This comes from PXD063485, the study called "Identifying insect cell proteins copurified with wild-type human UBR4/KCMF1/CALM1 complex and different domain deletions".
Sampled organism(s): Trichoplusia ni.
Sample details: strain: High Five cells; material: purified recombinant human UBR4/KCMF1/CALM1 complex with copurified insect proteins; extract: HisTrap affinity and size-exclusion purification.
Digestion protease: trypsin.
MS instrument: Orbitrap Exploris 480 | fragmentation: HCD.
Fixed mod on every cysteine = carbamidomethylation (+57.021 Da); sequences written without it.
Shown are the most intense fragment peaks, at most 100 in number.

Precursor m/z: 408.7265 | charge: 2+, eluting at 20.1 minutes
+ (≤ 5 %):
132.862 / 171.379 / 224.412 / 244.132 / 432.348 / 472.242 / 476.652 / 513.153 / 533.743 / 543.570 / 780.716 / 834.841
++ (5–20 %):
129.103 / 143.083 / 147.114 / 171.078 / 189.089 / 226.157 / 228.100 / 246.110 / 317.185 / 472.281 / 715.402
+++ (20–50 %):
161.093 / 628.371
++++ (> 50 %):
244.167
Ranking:
- TSGVIDPK, high
Calculated mass: 815.4389 Da; Cleavages seen: 6 of 7; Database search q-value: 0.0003; Organism: Trichoplusia ni; Measured neutral mass: 815.438 Da; Cleavage: one end was not made by the enzyme; Order taken from the database: I5-D6
Fragment assignments: {"y1-H2O+": 129.10, "y1+": 147.11, "a2+": 161.09, "b2-H2O+": 171.08, "b2+": 189.09, "y2-H2O+": 226.16, "b3-H2O+": 228.10, "int(SGV)": 244.13, "y2+": 244.17, "b3+": 246.11, "y4+": 472.28, "y6+": 628.37, "y7+": 715.40}